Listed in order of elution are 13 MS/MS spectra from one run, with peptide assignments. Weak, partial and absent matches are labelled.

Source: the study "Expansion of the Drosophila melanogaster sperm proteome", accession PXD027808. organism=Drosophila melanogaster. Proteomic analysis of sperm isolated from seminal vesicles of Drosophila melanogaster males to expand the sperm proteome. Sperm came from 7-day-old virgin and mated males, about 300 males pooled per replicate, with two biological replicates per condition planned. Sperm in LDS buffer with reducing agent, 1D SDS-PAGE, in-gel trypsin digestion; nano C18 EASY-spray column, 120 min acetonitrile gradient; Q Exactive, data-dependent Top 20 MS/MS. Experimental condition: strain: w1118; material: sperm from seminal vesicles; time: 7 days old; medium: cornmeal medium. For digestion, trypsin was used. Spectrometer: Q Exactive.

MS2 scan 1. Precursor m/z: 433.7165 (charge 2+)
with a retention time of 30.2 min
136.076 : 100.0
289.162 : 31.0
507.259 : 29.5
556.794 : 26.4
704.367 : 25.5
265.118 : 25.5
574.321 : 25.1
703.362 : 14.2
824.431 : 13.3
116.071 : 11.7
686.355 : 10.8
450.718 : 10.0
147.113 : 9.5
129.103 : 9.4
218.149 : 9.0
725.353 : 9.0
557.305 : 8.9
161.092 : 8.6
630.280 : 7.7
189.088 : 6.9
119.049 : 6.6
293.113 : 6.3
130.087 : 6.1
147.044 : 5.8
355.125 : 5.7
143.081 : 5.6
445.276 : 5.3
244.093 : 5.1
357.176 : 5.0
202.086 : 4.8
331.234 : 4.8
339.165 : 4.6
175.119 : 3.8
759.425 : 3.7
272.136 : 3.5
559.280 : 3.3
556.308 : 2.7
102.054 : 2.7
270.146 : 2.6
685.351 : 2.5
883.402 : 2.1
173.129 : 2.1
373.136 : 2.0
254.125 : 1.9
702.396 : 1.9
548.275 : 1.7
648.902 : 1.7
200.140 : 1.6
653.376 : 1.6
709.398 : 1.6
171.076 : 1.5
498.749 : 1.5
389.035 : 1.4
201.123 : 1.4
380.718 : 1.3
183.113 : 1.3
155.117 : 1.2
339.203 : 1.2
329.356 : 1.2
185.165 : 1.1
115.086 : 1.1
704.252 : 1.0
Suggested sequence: YEENLAK, probability 99%
Interpreted peaks: 102.054 Imm-E; 129.103 y1-H2O; 130.087 y1-NH3; 136.076 Imm-Y; 147.113 y1; 200.140 y2-H2O; 201.123 y2-NH3; 218.149 y2; 244.093 internal-EN; 265.118 a2; 293.113 b2; 331.234 y3; 339.165 internal-ENL-H2O; 355.125 internal-EEN-H2O; 357.176 internal-ENL; 373.136 internal-EEN; 445.276 y4; 556.308 y5-H2O; 574.321 y5; 685.351 y6-H2O; 703.362 y6

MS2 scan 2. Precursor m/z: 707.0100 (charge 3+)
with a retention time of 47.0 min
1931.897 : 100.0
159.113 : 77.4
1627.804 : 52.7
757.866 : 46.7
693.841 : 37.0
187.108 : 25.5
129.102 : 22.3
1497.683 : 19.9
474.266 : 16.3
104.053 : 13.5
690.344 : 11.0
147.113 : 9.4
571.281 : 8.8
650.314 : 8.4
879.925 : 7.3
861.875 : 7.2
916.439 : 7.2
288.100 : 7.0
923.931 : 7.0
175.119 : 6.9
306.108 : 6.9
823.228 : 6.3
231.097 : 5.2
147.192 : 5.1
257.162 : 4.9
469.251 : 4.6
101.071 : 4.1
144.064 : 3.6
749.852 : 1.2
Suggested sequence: SVSSMIQSSAGGARPNDAGAQK, probability 90%
Interpreted peaks: 101.071 Imm-Q; 104.053 Imm-M; 129.102 y1-H2O; 147.113 y1; 159.113 a2; 187.108 b2; 257.162 y2-H2O; 474.266 y5; 571.281 y12++; 650.314 y14++; 693.841 y15++; 757.866 y16++; 879.925 y18++; 1497.683 y16-NH3; 1627.804 y17

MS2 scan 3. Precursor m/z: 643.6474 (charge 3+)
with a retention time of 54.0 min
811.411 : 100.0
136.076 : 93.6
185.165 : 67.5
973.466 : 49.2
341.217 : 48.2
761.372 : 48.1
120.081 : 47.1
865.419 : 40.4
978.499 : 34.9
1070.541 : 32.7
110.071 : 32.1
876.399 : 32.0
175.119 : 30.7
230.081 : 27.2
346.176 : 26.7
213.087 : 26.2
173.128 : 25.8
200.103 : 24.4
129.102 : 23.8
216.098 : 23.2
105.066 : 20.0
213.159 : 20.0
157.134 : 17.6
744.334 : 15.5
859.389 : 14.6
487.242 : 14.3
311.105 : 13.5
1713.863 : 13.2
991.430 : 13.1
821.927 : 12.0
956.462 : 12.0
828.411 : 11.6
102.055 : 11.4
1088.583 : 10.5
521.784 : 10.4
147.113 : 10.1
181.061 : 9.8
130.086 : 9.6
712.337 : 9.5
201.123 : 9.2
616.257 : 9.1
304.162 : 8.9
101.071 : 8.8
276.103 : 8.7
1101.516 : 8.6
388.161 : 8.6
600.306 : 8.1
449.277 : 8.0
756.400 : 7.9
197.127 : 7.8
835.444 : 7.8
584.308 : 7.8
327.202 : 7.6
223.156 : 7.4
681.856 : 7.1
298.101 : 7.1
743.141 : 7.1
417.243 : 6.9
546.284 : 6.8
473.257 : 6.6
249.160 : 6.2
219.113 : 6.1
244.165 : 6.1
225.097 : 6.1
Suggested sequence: VLYSHLDQPDSQEIER, probability 99%
Interpreted peaks: 101.071 Imm-Q; 102.055 Imm-E; 110.071 Imm-H; 136.076 Imm-Y; 175.119 y1; 185.165 a2; 213.159 b2; 304.162 y2; 388.161 internal-YSH; 417.243 y3; 487.242 y8++; 546.284 y4; 600.306 b5; 761.372 y6; 828.411 b7; 859.389 y7-NH3; 876.399 y7; 973.466 y8; 1101.516 y9

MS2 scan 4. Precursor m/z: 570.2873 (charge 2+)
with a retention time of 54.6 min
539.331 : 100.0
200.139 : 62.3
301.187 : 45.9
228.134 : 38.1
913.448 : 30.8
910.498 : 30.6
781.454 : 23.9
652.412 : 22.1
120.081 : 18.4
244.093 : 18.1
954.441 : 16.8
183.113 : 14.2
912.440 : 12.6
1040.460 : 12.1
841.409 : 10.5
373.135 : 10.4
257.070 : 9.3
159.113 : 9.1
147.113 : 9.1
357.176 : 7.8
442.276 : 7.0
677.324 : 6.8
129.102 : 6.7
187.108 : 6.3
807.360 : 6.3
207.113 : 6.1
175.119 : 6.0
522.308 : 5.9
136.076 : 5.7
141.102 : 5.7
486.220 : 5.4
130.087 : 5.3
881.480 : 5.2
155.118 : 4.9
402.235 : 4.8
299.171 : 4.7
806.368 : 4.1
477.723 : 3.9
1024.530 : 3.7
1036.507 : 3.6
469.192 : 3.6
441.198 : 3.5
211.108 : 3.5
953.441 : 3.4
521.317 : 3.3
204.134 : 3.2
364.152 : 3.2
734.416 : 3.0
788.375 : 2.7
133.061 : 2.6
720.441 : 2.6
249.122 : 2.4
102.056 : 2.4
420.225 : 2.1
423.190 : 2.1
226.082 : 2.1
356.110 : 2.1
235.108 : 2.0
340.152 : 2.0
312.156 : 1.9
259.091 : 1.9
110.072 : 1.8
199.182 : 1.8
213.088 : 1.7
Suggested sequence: NIAYEFTPGK, probability 99%
Interpreted peaks: 102.056 Imm-E; 120.081 Imm-F; 129.102 y1-H2O; 130.087 y1-NH3; 136.076 Imm-Y; 147.113 y1; 187.108 y2-NH3; 200.139 a2; 204.134 y2; 211.108 b2-NH3; 228.134 b2; 299.171 b3; 301.187 y3; 364.152 internal-AYE; 402.235 y4; 841.409 y7; 912.440 y8
Probable co-eluting peptide: INEELPPGLR (2+), giving 175.119 y1; 357.176 b3; 442.276 y4; 486.220 b4; 539.331 y5; 652.412 y6; 781.454 y7; 910.498 y8

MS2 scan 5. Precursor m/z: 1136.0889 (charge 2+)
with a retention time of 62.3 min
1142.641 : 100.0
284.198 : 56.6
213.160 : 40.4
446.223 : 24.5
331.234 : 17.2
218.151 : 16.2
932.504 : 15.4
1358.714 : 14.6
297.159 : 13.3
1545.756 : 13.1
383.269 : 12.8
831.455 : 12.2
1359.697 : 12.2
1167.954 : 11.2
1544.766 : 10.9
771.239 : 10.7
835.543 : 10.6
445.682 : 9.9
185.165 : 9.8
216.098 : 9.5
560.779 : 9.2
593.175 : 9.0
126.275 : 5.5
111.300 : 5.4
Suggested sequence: VLAVNTEGESEPLTGEQSVIAK, probability 90%
Interpreted peaks: 185.165 a2; 213.160 b2; 216.098 internal-NT; 218.151 y2; 284.198 b3; 331.234 y3; 383.269 b4; 831.455 y8; 932.504 y9; 1142.641 y11; 1358.714 y13; 1544.766 y15

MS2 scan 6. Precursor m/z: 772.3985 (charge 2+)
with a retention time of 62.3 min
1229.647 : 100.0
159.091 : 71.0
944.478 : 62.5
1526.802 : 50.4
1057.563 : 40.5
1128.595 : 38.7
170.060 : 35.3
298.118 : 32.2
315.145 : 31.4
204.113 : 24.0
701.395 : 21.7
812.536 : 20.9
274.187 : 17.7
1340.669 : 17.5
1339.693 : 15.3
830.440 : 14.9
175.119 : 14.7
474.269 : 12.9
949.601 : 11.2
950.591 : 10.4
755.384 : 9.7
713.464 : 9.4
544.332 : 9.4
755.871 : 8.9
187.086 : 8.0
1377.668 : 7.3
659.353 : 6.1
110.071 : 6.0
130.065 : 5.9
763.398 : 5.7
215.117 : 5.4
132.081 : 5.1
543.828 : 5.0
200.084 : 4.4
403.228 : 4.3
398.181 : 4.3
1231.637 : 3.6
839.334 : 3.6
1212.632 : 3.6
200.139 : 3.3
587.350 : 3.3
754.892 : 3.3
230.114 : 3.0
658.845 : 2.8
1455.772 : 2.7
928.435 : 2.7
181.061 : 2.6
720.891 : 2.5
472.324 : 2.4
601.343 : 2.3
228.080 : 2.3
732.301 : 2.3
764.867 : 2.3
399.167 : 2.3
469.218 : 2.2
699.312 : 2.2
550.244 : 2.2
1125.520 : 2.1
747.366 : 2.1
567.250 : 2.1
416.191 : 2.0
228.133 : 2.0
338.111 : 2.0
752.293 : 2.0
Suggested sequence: WQTALNENIAEVR, probability 99%
Interpreted peaks: 159.091 Imm-W; 175.119 y1; 230.114 internal-QT; 274.187 y2; 298.118 b2-NH3; 315.145 b2; 398.181 b3-H2O; 399.167 b3-NH3; 403.228 y3; 416.191 b3; 469.218 b4-H2O; 474.269 y4; 587.350 y5; 701.395 y6; 830.440 y7; 944.478 y8; 1057.563 y9; 1128.595 y10; 1229.647 y11; 1339.693 y12-H2O; 1340.669 y12-NH3
Probable co-eluting peptide: NIDDHHVIQAIIR (2+), giving 228.133 b2; 472.324 y4; 713.464 y6; 732.301 b6; 812.536 y7

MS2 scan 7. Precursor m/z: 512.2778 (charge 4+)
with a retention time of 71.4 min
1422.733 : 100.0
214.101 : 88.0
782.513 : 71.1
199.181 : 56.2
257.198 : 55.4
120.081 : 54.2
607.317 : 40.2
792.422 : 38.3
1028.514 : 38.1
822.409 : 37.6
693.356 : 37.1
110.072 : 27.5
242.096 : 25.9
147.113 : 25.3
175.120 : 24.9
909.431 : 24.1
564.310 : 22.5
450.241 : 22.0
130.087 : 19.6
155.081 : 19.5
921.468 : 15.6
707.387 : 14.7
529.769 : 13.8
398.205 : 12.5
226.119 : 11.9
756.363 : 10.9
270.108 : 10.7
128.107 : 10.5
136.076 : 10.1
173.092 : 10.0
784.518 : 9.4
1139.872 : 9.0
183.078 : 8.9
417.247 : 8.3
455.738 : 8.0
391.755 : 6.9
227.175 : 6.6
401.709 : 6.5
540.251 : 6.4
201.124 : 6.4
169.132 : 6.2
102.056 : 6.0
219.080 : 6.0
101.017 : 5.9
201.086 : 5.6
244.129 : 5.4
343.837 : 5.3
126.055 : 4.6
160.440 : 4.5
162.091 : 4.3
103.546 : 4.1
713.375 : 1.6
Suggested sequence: LLPGDKPPGLHEVEFLER, probability 90%
Interpreted peaks: 102.056 Imm-E; 110.072 Imm-H; 120.081 Imm-F; 155.081 internal-PG; 175.120 y1; 199.181 a2; 227.175 b2; 244.129 internal-DK; 270.108 internal-PGD; 398.205 internal-PGDK; 417.247 y3; 455.738 y16++++; 529.769 y8++; 564.310 y4; 607.317 y16+++; 693.356 y5; 792.422 y6; 921.468 y7; 1422.733 y12

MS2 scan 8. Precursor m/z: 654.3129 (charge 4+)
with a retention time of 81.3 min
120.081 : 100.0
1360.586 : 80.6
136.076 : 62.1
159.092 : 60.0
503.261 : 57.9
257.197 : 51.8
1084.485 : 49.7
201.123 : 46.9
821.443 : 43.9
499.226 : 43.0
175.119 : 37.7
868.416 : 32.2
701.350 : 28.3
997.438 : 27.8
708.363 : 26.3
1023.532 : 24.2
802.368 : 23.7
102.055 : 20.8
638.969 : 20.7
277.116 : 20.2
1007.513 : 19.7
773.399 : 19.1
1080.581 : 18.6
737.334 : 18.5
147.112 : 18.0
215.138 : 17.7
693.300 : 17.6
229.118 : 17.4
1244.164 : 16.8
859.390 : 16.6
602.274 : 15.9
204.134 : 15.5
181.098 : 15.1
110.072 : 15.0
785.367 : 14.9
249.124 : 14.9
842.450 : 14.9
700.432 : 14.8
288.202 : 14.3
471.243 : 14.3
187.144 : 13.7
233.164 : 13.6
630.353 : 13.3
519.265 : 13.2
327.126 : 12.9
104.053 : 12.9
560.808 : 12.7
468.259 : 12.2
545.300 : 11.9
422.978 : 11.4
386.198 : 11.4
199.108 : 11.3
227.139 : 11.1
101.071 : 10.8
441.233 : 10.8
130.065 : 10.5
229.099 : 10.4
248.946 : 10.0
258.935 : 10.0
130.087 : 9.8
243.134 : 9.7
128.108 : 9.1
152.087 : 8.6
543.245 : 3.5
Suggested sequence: KNMPMVPTLELFESPDHEGWTR, probability 90%
Interpreted peaks: 102.055 Imm-E; 104.053 Imm-M; 110.072 Imm-H; 120.081 Imm-F; 159.092 Imm-W; 175.119 y1; 441.233 internal-PTLE; 471.243 b4; 499.226 y8++; 519.265 y4; 602.274 b5; 701.350 b6; 737.334 y12++; 785.367 y6; 997.438 y8; 1084.485 y9; 1360.586 y11

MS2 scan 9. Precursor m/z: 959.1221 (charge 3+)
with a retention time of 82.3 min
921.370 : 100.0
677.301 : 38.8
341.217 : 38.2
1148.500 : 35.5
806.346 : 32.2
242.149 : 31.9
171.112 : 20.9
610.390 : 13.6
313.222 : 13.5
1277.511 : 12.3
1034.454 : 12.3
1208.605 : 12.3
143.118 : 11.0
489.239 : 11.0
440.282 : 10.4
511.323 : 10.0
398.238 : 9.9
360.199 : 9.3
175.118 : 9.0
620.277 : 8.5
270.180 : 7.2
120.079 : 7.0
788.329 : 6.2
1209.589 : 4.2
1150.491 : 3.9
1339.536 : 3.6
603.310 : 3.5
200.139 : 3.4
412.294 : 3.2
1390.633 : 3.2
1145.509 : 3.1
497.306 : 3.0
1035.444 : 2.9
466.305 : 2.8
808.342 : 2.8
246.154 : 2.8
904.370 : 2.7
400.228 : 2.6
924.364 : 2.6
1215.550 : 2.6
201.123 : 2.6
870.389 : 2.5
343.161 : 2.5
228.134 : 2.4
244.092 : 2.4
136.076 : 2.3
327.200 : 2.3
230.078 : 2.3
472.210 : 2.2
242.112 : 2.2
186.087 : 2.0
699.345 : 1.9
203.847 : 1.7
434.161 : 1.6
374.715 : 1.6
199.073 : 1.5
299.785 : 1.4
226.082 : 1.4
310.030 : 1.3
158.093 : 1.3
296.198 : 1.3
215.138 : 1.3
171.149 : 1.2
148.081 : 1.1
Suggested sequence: AVAVVGLGQEGAGFNDLENIDEGMENAR, probability 99%
Interpreted peaks: 120.079 Imm-F; 143.118 a2; 158.093 y1-NH3; 171.112 b2; 175.118 y1; 186.087 internal-GQ; 200.139 internal-NI-CO; 226.082 internal-EN-H2O; 228.134 internal-NI; 230.078 internal-ND; 242.149 b3; 244.092 internal-EN; 246.154 y2; 270.180 internal-VAV; 313.222 a4; 327.200 internal-AVVG; 341.217 b4; 343.161 internal-NDL; 360.199 y3; 440.282 b5; 472.210 y4-NH3; 489.239 y4; 497.306 b6; 610.390 b7; 620.277 y5; 677.301 y6; 788.329 y7-H2O; 806.346 y7; 921.370 y8; 1034.454 y9; 1148.500 y10; 1390.633 y12

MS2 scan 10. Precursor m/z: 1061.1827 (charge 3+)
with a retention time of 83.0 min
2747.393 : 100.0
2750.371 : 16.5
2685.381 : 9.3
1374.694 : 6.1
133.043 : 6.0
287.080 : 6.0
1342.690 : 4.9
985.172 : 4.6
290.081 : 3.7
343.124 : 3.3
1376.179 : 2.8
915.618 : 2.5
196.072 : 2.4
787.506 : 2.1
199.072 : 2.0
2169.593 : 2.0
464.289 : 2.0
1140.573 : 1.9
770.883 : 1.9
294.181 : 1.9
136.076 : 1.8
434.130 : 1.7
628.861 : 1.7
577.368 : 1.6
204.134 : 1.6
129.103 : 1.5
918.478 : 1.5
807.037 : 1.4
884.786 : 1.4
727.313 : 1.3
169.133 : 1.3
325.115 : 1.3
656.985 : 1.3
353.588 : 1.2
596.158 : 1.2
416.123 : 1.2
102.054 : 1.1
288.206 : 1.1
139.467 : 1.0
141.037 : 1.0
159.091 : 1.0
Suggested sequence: GSC[+57.0215]EPPVLM[+15.9949]EITYC[+57.0215]GTNPEDKPILFLGK, probability 90%
Interpreted peaks: 102.054 Imm-E; 129.103 y1-H2O; 133.043 Imm-C(cam); 136.076 Imm-Y; 204.134 y2; 287.080 b3-H2O; 416.123 b4-H2O; 434.130 b4; 464.289 y4; 577.368 y5; 628.861 y11++; 727.313 b7; 787.506 y7; 915.618 y8; 1374.694 y24++

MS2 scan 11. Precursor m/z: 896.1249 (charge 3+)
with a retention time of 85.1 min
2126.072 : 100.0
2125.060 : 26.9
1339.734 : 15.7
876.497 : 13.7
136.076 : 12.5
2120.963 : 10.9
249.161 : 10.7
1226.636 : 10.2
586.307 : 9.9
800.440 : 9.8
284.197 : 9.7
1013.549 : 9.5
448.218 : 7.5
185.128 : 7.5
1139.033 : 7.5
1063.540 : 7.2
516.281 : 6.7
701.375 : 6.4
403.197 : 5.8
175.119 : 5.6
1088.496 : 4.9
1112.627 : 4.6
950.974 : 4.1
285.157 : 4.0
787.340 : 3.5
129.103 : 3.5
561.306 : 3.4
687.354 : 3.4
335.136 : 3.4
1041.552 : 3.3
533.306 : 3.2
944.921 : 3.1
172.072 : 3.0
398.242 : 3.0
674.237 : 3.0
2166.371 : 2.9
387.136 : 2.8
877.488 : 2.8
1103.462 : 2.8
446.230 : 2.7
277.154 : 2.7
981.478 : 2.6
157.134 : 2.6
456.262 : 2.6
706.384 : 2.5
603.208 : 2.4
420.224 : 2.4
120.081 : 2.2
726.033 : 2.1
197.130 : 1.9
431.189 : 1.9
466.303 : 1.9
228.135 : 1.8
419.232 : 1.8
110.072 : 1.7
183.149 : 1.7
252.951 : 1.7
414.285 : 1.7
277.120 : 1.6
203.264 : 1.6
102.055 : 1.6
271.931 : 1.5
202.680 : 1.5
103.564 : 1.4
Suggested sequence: LYGNLPEC[+57.0215]TDAIINVHGIFIEAAR, probability 90%
Interpreted peaks: 102.055 Imm-E; 110.072 Imm-H; 120.081 Imm-F; 136.076 Imm-Y; 157.134 internal-AI-CO; 172.072 internal-GN; 175.119 y1; 185.128 internal-AI; 228.135 internal-NL; 249.161 a2; 277.154 b2; 285.157 internal-GNL; 335.136 internal-YGN; 387.136 internal-PEC[+57.0215]; 420.224 a4; 431.189 b4-NH3; 446.230 y4; 448.218 b4; 533.306 a5; 561.306 b5; 603.208 internal-PEC[+57.0215]TD; 706.384 y6; 876.497 y8; 1013.549 y9; 1063.540 y19++; 1112.627 y10; 1339.734 y12; 2126.072 y19

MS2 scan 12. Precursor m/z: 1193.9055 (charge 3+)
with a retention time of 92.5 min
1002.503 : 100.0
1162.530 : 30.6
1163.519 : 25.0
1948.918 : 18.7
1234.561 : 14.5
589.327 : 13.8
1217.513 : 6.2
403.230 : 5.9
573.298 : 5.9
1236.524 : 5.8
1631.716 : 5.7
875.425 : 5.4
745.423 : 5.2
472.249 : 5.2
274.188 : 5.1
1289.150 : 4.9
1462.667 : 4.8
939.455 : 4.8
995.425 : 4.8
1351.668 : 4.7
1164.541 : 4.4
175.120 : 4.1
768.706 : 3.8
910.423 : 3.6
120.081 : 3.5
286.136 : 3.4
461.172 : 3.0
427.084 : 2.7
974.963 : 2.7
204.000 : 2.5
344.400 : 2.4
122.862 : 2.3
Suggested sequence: RLSDTPANM[+15.9949]MTPSIFAQAAVDALC[+57.0215]PC[+57.0215]GVSVEVR, probability 50% or RLSDTPANMM[+15.9949]TPSIFAQAAVDALC[+57.0215]PC[+57.0215]GVSVEVR, probability 35%
Interpreted peaks (best match): 120.081 Imm-F; 175.120 y1; 274.188 y2; 403.230 y3; 472.249 b4; 573.298 b5; 589.327 y5; 745.423 y7; 875.425 b16++; 939.455 b17++; 974.963 b18++; 1002.503 y9; 1162.530 y10; 1217.513 b11-NH3; 1234.561 b11; 1948.918 b18

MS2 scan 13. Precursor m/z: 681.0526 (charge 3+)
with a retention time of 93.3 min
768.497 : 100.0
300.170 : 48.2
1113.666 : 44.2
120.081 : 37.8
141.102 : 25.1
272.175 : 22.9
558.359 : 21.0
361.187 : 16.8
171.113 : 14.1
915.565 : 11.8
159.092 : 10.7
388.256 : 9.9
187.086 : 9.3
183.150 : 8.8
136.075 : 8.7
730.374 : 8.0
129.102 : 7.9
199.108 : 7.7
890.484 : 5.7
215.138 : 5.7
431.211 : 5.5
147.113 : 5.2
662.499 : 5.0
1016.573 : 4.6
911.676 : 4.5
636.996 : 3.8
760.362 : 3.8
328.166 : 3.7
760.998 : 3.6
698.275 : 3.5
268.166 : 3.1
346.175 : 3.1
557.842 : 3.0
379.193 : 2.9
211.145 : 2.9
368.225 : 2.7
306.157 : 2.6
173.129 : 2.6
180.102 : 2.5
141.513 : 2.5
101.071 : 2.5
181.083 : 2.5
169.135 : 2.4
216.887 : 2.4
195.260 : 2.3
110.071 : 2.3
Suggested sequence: LWITTDPTPTFPIGILQK, probability 90%
Interpreted peaks: 101.071 Imm-Q; 120.081 Imm-F; 129.102 y1-H2O; 147.113 y1; 159.092 Imm-W; 171.113 internal-IG; 183.150 internal-PI-CO; 199.108 internal-PT; 211.145 internal-PI; 215.138 internal-IT; 268.166 internal-PIG; 272.175 a2; 300.170 b2; 328.166 internal-PTF-H2O; 346.175 internal-PTF; 388.256 y3; 431.211 internal-ITTD; 558.359 y5; 730.374 b6; 768.497 y7; 915.565 y8; 1113.666 y10